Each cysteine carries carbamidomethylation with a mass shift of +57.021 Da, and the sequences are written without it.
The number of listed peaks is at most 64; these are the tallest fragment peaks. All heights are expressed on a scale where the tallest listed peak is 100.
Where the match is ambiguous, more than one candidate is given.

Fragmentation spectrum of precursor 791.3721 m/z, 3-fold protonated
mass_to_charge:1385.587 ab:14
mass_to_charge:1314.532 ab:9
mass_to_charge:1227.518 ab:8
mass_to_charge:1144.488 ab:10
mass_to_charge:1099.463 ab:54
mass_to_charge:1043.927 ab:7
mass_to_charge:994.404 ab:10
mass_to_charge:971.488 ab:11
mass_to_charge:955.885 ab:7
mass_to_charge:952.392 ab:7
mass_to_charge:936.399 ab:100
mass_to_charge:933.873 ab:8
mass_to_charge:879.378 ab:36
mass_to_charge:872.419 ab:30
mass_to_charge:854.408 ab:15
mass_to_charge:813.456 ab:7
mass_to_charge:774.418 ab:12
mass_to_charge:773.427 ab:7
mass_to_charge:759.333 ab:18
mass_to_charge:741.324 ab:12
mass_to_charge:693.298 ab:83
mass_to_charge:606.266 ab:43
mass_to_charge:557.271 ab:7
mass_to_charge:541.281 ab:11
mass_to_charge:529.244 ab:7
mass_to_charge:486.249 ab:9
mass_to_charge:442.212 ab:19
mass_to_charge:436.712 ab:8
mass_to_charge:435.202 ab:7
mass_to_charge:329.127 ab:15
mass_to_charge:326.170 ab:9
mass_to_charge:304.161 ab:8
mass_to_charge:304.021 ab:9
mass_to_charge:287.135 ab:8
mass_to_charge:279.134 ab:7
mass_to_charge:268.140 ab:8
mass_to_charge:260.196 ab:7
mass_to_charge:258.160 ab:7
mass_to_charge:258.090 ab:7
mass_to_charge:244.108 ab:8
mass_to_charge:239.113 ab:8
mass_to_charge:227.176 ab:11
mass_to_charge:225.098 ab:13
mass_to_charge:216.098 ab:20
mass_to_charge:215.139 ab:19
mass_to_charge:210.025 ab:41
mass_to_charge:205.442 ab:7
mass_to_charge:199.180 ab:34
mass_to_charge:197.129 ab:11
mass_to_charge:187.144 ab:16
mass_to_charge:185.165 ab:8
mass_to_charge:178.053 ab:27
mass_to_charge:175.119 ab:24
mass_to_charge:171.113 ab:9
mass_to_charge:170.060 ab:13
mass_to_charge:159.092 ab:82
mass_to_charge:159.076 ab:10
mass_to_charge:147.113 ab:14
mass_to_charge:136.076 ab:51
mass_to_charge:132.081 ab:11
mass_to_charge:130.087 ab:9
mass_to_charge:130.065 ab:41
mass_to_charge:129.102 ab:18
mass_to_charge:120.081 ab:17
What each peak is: 175.119 (y1+); 304.161 (y2+); 435.202 (y3+); 606.266 (y5+); 693.298 (y6+); 879.378 (y7+); 936.399 (y8+); 1099.463 (y9+); 1227.518 (y10+); 1385.587 (y12+); 215.139 (b2+); 287.135 (y2-NH3+); 197.129 (b2-H2O+); 326.170 (b3-H2O+); 187.144 (a2+); 159.076 (internal AS); 171.113 (internal VA); 216.098 (internal SQ); 244.108 (internal GW); 136.076 (immonium Y); 159.092 (immonium W)
Matches: {"LTESLCALVASQYGWSGNMER": 0.99}
Elemental formula: C101H158N28O34S2 | Mass error: +0.3 ppm | Explained intensity: 52% | Source protein: Putative endoplasmin-like protein (HSP90B2P, Q58FF3) | Species: Homo sapiens | Precursor neutral mass: 2371.094 Da | Order not fixed by the main ion series: L1-T2, E3-V9, A10-S11, G17-N18

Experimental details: Derived from Homo sapiens. Conditions of this sample: material: oocyte (single cell); time: germinal vesicle stage; treatment: none (immature). Digestion enzyme: trypsin. MS2 spectra: HCD, acquired on Q Exactive HF.